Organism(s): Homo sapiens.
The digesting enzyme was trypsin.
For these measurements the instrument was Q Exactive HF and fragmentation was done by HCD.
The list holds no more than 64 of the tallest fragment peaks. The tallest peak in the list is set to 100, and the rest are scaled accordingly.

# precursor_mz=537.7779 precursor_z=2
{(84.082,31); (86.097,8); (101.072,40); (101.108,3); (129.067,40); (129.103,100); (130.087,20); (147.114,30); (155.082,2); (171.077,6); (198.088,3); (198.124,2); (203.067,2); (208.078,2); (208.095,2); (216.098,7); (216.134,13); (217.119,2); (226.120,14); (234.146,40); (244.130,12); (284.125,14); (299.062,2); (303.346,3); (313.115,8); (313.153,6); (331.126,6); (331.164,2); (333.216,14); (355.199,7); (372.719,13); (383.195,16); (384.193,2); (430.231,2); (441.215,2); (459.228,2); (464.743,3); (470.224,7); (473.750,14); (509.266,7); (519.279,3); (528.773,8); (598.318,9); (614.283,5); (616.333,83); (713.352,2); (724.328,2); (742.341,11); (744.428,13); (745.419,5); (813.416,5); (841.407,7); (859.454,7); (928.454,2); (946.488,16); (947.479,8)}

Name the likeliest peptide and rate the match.
#1 GASDKPGEVSK	probable

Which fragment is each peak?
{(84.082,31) immonium K-17; (86.097,8) unknown; (101.072,40) a2; (101.108,3) immonium K; (129.067,40) b2; (129.103,100) y1-18; (130.087,20) y1-17; (147.114,30) y1; (155.082,2) internal PG; (171.077,6) unknown; (198.088,3) b3-18; (198.124,2) unknown; (203.067,2) internal SD; (208.078,2) unknown; (208.095,2) unknown; (216.098,7) b3; (216.134,13) y2-18; (217.119,2) y2-17; (226.120,14) unknown; (234.146,40) y2; (244.130,12) internal DK; (284.125,14) internal PGE; (299.062,2) unknown; (303.346,3) unknown; (313.115,8) b4-18; (313.153,6) internal SDK-18; (331.126,6) b4; (331.164,2) internal SDK; (333.216,14) y3; (355.199,7) unknown; (372.719,13) y7^2+; (383.195,16) internal PGEV; (384.193,2) unknown; (430.231,2) y8^2+; (441.215,2) b5-18; (459.228,2) unknown; (464.743,3) y9-18^2+; (470.224,7) internal PGEVS; (473.750,14) y9^2+; (509.266,7) y10^2+; (519.279,3) y5; (528.773,8) p-18^2+; (598.318,9) y6-18; (614.283,5) unknown; (616.333,83) y6; (713.352,2) unknown; (724.328,2) b8-18; (742.341,11) b8; (744.428,13) y7; (745.419,5) unknown; (813.416,5) a9; (841.407,7) b9; (859.454,7) y8; (928.454,2) unknown; (946.488,16) y9; (947.479,8) unknown}

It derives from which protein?
Gamma-butyrobetaine dioxygenase (BBOX1, O75936), residues 154 to 164.

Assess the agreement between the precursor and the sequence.
The mass error is +5.5 ppm, as the calculated m/z is 537.7749.